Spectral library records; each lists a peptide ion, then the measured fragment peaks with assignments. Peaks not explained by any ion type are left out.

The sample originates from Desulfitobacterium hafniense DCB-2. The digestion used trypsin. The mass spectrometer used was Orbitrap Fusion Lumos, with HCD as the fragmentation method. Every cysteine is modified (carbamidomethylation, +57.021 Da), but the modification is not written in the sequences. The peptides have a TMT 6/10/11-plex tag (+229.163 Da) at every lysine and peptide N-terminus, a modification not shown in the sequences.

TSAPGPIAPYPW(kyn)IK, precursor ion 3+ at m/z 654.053
136.077 ... 71 [immonium Y],
141.103 ... 42 [AP-CO internal],
155.083 ... 43 [PG internal],
169.098 ... 45 [AP internal],
230.172 ... 165 [whole tag],
233.130 ... 273 [PY-CO internal],
261.125 ... 78 [PY internal],
288.136 ... 215 [PW(kyn) internal],
331.220 ... 52 [b1],
376.279 ... 399 [y1],
388.750 ... 112 [y4²⁺],
401.221 ... 37 [PW(kyn)I internal],
418.253 ... 153 [b2],
436.259 ... 32 [PGPIA internal],
461.296 ... 126 [a3],
471.280 ... 66 [b3-H2O],
489.291 ... 553 [b3],
489.364 ... 414 [y2],
586.344 ... 43 [b4],
615.371 ... 44 [a5],
643.366 ... 999 [b5],
662.413 ... 96 [y3-NH3],
679.439 ... 231 [y3],
776.492 ... 740 [y4],
825.509 ... 178 [a7],
853.504 ... 219 [b7],
896.546 ... 60 [a8],
924.542 ... 243 [b8],
939.556 ... 80 [y5],
1036.610 ... 168 [y6]
Certainty: very likely

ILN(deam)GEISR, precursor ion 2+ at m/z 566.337
102.056 ... 50 [immonium E],
158.094 ... 137 [y1-NH3],
175.120 ... 395 [y1],
230.172 ... 737 [whole tag],
245.126 ... 215 [y2-NH3],
262.153 ... 59 [y2],
302.100 ... 121 [N(deam)GE internal],
315.262 ... 255 [a1],
343.257 ... 351 [b1],
358.211 ... 52 [y3-NH3],
375.238 ... 201 [y3],
415.185 ... 73 [LN(deam)GE internal],
456.342 ... 210 [b2],
543.292 ... 49 [y5-H2O],
557.331 ... 86 [precursor-H2O²⁺],
561.303 ... 999 [y5],
571.370 ... 467 [b3],
628.391 ... 133 [b4],
658.320 ... 73 [y6-H2O],
659.305 ... 89 [y6-NH3],
676.331 ... 403 [y6],
729.440 ... 167 [a5],
757.435 ... 463 [b5],
771.412 ... 66 [y7-H2O],
789.415 ... 275 [y7],
842.525 ... 49 [a6],
870.519 ... 78 [b6]
Certainty: near certain